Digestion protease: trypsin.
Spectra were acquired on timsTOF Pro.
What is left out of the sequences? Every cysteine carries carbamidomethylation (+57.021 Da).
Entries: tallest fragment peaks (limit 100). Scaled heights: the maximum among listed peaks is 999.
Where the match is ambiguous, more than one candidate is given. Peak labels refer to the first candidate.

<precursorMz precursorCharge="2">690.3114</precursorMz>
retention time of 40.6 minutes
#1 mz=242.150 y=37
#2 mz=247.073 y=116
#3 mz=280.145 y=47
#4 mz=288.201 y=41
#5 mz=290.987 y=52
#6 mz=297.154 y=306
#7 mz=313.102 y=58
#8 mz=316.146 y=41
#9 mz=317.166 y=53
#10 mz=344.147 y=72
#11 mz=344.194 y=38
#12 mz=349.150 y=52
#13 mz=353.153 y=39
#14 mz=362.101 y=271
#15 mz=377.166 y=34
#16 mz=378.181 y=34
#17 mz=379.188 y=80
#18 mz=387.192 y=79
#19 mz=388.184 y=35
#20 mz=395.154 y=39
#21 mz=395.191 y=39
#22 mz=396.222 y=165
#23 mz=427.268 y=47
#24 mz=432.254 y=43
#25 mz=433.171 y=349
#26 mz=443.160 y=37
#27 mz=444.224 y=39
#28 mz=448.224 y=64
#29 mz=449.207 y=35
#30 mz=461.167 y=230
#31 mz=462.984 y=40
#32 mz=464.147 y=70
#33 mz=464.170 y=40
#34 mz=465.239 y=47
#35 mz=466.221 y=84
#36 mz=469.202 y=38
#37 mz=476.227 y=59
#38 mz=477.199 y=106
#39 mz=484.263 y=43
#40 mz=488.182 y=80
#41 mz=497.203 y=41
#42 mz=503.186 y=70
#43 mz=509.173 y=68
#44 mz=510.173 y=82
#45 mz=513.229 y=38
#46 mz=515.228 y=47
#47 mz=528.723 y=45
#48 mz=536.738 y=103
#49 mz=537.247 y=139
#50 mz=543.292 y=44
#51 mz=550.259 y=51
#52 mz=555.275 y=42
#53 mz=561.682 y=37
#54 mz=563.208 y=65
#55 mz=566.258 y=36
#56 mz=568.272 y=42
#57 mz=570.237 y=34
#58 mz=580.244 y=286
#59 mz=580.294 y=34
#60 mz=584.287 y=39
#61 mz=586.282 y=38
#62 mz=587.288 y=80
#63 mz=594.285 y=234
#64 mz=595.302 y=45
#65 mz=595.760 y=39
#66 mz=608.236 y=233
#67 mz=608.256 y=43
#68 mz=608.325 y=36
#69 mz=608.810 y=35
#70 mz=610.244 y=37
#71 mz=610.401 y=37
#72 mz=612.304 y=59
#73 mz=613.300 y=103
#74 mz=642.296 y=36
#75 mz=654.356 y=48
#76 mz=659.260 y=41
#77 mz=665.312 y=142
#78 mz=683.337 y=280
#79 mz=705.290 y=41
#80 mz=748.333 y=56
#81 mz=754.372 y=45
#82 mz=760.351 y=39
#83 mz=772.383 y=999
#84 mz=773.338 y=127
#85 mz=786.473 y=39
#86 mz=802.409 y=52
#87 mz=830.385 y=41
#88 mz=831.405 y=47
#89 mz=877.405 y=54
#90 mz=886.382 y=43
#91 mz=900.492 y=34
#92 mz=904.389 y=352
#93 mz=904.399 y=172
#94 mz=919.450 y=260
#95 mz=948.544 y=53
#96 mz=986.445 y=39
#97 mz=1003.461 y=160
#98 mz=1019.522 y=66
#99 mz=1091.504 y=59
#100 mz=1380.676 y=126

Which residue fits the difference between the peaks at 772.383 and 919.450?
The gap is 147.067, which matches phenylalanine (F), residue mass 147.068.

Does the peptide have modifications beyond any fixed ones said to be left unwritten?
No reportable modification.

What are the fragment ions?
y(4) at 377.166 | y(8) at 772.383 | y(9) at 919.450 | b(2) at 247.073 | b(3) at 362.101 | b(4) at 461.167 | b(5) at 608.236 | b(6) at 705.290 | b(8) at 904.389 | b(9) at 1003.461 | y(6)-H2O at 586.282 | y(8)-H2O at 754.372 | b(4)-H2O at 443.160 | b(8)-H2O at 886.382 | a(4) at 433.171 | a(5) at 580.244 | int(PAQ) at 297.154 | int(VFP) at 344.194 | int(PAQV) at 396.222 | int(FPAQ) at 444.224 | int(DDVF) at 477.199

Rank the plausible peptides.
MDDVFPAQVSEAA (prob. 99%)